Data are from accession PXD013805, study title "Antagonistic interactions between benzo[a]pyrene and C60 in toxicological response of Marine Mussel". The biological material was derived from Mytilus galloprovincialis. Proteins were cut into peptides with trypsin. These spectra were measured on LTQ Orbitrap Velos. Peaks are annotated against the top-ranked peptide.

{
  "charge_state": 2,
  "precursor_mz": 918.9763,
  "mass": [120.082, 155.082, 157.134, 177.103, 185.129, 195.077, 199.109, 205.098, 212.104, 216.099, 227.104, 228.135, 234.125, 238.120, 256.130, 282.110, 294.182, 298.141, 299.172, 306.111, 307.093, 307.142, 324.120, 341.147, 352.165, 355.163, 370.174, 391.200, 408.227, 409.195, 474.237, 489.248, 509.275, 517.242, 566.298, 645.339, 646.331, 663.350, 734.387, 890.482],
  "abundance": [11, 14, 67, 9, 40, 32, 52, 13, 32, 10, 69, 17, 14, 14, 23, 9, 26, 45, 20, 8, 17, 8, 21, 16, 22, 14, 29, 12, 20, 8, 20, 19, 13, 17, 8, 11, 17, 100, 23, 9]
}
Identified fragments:
m/z 120.082: imm(F)
m/z 155.082: internal PG
m/z 157.134: a_2
m/z 177.103: internal GF-CO
m/z 185.129: b_2
m/z 199.109: internal PE-CO
m/z 205.098: internal GF
m/z 212.104: internal NP
m/z 216.099: internal TN
m/z 227.104: internal PE
m/z 228.135: internal IN
m/z 238.120: internal PGT-H2O
m/z 256.130: internal PGT
m/z 294.182: y_2
m/z 298.141: internal PEA
m/z 299.172: b_3
m/z 341.147: internal NPE
m/z 352.165: internal GFF
m/z 355.163: internal PEAG
m/z 370.174: internal PGTN
m/z 391.200: y_3-NH3
m/z 408.227: y_3
m/z 509.275: y_4
m/z 517.242: internal PGTNF
m/z 566.298: y_5
m/z 645.339: y_6-H2O
m/z 646.331: y_6-NH3
m/z 663.350: y_6
m/z 734.387: y_7
m/z 890.482: y_9
Proposed sequence: AINPEAGFFGVAPGTNFK (firm)
Monoisotopic mass: 1835.9206 Da
Matched intensity: 83%
Protein: phosphoenolpyruvate carboxykinase (GTP) (MGAL_10B018446, A0A8B6CG53)
Species: Mytilus galloprovincialis
Observed mass: 1835.938 Da
Residues whose order the peaks leave open: A1-I2, P4-F9, G10-V11, F17-K18